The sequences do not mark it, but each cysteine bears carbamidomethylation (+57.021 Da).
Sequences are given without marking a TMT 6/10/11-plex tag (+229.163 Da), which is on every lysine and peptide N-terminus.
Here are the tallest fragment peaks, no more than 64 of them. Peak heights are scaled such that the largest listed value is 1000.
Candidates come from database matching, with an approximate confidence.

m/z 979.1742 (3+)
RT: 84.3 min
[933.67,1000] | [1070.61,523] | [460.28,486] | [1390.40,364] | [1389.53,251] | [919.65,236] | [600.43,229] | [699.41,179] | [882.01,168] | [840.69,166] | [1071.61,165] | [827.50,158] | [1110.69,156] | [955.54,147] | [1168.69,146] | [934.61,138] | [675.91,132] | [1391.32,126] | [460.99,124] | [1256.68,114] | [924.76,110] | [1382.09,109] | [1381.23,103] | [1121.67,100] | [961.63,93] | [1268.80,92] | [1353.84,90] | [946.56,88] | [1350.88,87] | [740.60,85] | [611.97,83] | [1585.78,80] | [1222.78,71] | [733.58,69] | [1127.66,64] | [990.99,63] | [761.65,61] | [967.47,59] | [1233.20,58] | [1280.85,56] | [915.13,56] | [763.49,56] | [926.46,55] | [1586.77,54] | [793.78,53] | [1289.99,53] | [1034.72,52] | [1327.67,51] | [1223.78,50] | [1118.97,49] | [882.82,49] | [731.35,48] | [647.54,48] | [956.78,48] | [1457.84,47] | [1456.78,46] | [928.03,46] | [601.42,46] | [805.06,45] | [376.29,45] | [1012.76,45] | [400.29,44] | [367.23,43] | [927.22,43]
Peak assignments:
367.23,y2++
376.29,y1+
400.29,b2+
460.28,y4++
600.43,b4+
601.42,b4+ isotope
611.97,y7++
647.54,y8++
675.91,y9++
699.41,b5+
733.58,y2+
740.60,y10++ or y17-H2O+++
805.06,y11++
827.50,b6+
840.69,y12++
919.65,y4+
933.67,y14++
955.54,b7+
990.99,y15++
1034.72,y5+
1070.61,b8+
1071.61,b8+ isotope
1118.97,y17++
1121.67,y6+
1127.66,b9+
1168.69,y18++
1222.78,y7+
1223.78,y7+ isotope
1233.20,y19++
1256.68,b10+
1268.80,y20++
1280.85,b21++
1327.67,b11+
1350.88,y9+
1456.78,b12+
1457.84,b12+ isotope
1585.78,b13+
1586.77,b13+ isotope
Ranked matches: {"GLAEVQQDGEAEEGATSDGEKK": 0.99}
Elemental formula: C114[13C]12H206N29[15N]3O47 | Calculated monoisotopic mass: 2934.5027 Da | Mass error: -0.6 ppm | Intensity explained: 67% | Backbone bonds with an ion: 19 of 21 | From protein: A-kinase anchor protein 12 (AKAP12, Q02952) | Order taken from the database: G1-L2, G19-E20

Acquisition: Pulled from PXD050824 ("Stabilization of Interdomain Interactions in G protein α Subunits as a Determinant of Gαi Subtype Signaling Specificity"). Species of origin: Homo sapiens. The protein sample was treated with trypsin for digestion. Fragmentation was carried out by CID, with Orbitrap Fusion as the instrument. Expect fragment mass errors of up to 0.5 m/z.